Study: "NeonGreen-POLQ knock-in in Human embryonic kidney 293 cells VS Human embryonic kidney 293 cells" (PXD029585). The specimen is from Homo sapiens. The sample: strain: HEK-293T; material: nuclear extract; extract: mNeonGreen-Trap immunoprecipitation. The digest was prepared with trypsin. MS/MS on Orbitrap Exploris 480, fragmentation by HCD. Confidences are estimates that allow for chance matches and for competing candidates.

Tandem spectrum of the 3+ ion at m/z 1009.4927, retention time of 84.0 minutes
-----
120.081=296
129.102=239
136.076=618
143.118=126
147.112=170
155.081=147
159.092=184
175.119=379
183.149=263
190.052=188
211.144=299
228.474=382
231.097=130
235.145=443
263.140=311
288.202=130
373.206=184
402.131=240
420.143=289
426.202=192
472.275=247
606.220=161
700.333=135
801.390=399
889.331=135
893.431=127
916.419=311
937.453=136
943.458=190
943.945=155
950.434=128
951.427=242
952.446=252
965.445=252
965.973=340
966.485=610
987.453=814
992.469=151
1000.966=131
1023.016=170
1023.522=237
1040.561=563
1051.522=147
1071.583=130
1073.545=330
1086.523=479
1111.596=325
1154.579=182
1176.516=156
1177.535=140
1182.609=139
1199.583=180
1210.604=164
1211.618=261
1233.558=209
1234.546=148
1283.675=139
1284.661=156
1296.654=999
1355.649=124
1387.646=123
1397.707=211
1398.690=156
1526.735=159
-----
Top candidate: YVYVWHCPQGPGLETPLVADTSGAYFR - 99%
Chemical formula: C141H200N34O39S
Cleavages seen: 16 of 26
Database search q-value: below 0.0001
Species: Homo sapiens
Labelled peaks: y1 (175.119) | y6 (700.333) | y7 (801.390) | y8 (916.419) | y9 (987.453) | y10 (1086.523) | y11 (1199.583) | y12 (1296.654) | y13 (1397.707) | y14 (1526.735) | b2 (263.140) | b3 (426.202) | b7 (951.427) | b9 (1176.516) | b10 (1233.558) | b12 (1387.646) | a2 (235.145) | int GP (155.081) | int PL-CO (183.149) | int PL (211.144) | int ET (231.097) | imm. F (120.081) | imm. Y (136.076) | imm. W (159.092)